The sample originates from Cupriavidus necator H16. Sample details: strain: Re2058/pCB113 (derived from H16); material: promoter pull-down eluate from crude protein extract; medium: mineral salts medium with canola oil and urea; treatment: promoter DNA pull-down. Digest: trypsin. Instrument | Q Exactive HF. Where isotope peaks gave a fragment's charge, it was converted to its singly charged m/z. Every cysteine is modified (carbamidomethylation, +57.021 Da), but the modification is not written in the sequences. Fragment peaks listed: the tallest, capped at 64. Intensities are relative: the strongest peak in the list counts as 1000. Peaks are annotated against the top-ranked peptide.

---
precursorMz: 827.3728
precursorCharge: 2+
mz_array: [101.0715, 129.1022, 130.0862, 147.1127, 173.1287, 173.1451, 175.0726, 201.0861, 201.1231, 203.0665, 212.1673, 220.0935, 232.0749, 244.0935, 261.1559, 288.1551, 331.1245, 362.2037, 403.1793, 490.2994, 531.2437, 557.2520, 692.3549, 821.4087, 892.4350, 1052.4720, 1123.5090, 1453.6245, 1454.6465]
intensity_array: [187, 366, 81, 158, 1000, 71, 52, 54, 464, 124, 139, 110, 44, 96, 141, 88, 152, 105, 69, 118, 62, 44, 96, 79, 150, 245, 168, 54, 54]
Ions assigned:
147.1127,y(1)
261.1559,y(2)
362.2037,y(3)
490.2994,y(4)
692.3549,y(6)
821.4087,y(7)
892.4350,y(8)
1052.4720,y(9)
1123.5090,y(10)
1453.6245,y(13)
201.1231,b(2)
288.1551,b(3)
403.1793,b(4)
531.2437,b(5)
129.1022,y(1)-H2O
130.0862,y(1)-NH3
173.1287,a(2)
175.0726,SD-CO internal
201.0861,AE internal
203.0665,SD internal
232.0749,AC internal
244.0935,DQ internal
331.1245,SDQ internal
101.0715,Q immonium
Putative IDs: {"SLSDQACAESDKTNK": "99%"}
PTMs: only the fixed ones
Chemical formula: C64H108N20O29S
Mass error: -0.1 ppm
Explained intensity: 91%
Backbone bonds with an ion: 12 of 14
Measured neutral mass: 1652.731 Da